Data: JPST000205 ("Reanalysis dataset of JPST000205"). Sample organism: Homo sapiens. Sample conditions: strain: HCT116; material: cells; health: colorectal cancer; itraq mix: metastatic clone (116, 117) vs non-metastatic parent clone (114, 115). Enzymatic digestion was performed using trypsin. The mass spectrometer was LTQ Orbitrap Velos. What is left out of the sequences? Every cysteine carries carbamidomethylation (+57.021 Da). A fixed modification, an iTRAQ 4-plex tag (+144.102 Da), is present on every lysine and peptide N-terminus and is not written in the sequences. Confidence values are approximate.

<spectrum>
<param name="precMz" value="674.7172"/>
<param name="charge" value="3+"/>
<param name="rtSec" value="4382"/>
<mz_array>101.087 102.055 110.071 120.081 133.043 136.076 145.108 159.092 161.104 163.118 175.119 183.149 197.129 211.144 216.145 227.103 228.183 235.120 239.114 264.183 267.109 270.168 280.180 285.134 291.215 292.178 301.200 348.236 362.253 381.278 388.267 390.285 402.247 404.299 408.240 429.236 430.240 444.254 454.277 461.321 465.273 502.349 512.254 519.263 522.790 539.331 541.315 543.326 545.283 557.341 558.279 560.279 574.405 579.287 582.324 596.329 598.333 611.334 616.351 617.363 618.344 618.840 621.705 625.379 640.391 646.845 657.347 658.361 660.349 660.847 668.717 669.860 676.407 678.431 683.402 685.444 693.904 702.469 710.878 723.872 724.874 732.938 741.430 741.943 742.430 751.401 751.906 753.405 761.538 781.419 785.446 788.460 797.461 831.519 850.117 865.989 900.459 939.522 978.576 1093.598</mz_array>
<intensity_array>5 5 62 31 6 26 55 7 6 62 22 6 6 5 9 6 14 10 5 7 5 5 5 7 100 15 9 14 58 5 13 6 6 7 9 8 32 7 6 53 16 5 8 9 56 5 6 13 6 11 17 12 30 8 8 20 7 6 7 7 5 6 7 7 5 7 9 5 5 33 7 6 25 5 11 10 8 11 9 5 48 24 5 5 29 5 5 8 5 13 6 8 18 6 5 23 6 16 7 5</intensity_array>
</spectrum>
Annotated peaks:
y1 +K: 291.215
y2 +A: 362.253
y3 +V: 461.321
y4 +L: 574.405
y5 +Q: 702.469
y7 +FE: 978.576
y8 +D: 1093.598
y9^2+ +K: 683.402
y10^2+ +V: 732.938
y11^2+ +E: 797.461
y12^2+ +H: 865.989
b1 +F: 292.178
b2 +H: 429.236
b3 +E: 558.279
b4 +V: 657.347
b5^2+ +K: 465.273
b6^2+ +D: 522.790
b7^2+ +F: 596.329
b8^2+ +E: 660.847
b9^2+ +Q: 724.874
b10^2+ +L: 781.419
y5-NH3: 685.444
y11-H2O^2+: 788.460
a1: 264.183
parent-H2O^3+: 668.717
int. HE-CO: 239.114
int. HE: 267.109
E immonium: 102.055
H immonium: 110.071
F immonium: 120.081
cleaved tag: 145.108
Top hit: FHEVKDFEQLVAK [99%]
PTMs: only the fixed ones | Elemental formula: C86[13C]9H148N21[15N]3O24 | Monoisotopic mass: 2021.1311 Da | Precursor error: -0.7 ppm | Bond coverage: 12 of 12 | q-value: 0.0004 | Protein match: TBC1 domain family member 8B (TBC1D8B, Q0IIM8) | Position in protein: 371-383 | Protein's organism: Homo sapiens | Observed mass: 2021.130 Da | Order not shown by the fragments: none